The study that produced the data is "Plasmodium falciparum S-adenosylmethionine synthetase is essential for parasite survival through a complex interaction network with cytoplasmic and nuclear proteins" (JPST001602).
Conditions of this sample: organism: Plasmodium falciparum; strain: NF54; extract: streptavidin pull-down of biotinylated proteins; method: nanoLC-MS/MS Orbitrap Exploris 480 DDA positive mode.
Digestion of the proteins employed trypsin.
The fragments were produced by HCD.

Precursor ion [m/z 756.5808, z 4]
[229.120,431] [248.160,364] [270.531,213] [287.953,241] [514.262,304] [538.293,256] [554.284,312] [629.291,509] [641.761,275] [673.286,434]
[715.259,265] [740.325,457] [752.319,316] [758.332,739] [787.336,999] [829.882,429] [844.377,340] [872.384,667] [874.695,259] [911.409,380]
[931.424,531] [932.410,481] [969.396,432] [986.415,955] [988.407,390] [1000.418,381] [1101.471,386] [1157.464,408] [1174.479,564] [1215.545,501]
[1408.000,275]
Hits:
  DIEENRNETNKDDIYGMNNEDEHTK - 0.99
PTMs: none; Elemental formula: C121H187N37O52S; Monoisotopic mass: 3022.2847 Da; Precursor mass error: +3.1 ppm; Bonds covered: 12 of 24; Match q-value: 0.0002; Precursor neutral mass: 3022.294 Da
Peaks accounted for:
  248.16 y2
  514.26 y4
  629.29 y5
  758.33 y6
  872.38 y7
  986.42 y8
  1174.48 y10
  932.41 y23+++
  229.12 b2
  1000.42 b8
  1101.47 b9
  1215.55 b10
  787.34 b13++
  969.40 y8-NH3
  1157.46 y10-NH3
  740.33 b6-NH3
  752.32 precursor-NH3++++